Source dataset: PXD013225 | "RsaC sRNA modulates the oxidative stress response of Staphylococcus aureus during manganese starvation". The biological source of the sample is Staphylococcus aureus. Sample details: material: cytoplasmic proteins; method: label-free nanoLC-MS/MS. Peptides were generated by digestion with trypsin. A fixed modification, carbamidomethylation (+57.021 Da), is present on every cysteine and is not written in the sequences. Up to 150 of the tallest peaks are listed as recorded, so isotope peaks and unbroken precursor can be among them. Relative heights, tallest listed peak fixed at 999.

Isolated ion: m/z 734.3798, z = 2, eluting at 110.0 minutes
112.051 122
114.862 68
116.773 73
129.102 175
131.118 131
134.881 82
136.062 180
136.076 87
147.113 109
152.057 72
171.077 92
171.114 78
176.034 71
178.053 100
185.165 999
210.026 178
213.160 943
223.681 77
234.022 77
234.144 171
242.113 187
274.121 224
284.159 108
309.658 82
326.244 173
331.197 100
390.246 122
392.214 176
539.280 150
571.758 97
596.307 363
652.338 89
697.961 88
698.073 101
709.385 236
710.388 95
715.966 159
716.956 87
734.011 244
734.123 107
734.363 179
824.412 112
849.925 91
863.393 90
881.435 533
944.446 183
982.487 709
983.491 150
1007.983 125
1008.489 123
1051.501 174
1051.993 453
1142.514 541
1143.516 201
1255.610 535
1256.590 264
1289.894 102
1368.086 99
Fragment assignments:
ion	m/z
y1+ +K	147.113
y2+ +S	234.144
y4+ +SA	392.214
y5+ +F	539.280
y6+ +G	596.307
y7+ +I	709.385
y8+ +D	824.412
y9+ +G	881.435
y10+ +T	982.487
y11+ +C	1142.514
y11++	571.758
y12+ +L	1255.610
b2+ +VI	213.160
b3+ +L	326.244
y1-H2O+	129.102
a2+	185.165
int. IG	171.114
int. LC	274.121
y7+ 13C	710.388
y10+ 13C	983.491
y11+ 13C	1143.516
Assignment: VILCTGDIGFSASK - 99%
Chemical formula: C64H106N16O21S; Theoretical neutral mass: 1466.7439 Da; Mass error: +0.8 ppm